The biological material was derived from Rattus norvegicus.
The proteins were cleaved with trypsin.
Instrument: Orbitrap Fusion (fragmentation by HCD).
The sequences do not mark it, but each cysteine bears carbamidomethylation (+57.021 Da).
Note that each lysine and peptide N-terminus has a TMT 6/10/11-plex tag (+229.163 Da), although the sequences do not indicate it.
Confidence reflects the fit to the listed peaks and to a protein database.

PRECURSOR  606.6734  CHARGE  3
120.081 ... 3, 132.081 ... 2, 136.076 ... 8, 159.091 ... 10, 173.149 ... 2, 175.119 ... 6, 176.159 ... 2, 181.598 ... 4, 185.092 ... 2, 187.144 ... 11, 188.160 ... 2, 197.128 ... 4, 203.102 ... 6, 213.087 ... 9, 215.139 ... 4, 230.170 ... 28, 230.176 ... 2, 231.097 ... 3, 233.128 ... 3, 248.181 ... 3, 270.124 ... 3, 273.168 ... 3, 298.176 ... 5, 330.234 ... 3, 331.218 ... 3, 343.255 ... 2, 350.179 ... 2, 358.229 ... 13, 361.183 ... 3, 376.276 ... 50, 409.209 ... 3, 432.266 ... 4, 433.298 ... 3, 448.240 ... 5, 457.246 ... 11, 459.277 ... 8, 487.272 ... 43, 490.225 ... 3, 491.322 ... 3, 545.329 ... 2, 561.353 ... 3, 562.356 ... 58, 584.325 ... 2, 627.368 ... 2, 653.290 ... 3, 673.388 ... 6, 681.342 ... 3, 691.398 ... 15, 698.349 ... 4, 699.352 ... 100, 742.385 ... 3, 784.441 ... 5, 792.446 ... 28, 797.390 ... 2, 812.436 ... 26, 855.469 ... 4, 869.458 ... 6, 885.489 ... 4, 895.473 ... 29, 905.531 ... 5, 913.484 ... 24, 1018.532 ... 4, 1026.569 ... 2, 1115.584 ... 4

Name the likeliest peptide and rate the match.
1. QEPDITITEWK [99%]

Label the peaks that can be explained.
Imm-W (159.091), PD-CO internal (185.092), IT-CO internal (187.144), IT-H2O internal (197.128), TE-CO internal (203.102), PD internal (213.087), IT internal (215.139), whole tag (230.170), TE internal (231.097), y(2)-NH3++ (273.168), a(1) (330.234), b(1) (358.229), y(1) (376.276), a(2) (459.277), b(2) (487.272), y(2)-NH3 (545.329), y(2) (562.356), b(3) (584.325), y(3)-H2O (673.388), b(4)-H2O (681.342), y(3) (691.398), b(4) (699.352), a(5) (784.441), y(4) (792.446), b(5) (812.436), a(6) (885.489), b(6)-H2O (895.473), y(5) (905.531), b(6) (913.484), b(7) (1026.569)

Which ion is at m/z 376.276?
mz=376.276; ion=y(1); description=the last residue (K), charge 1+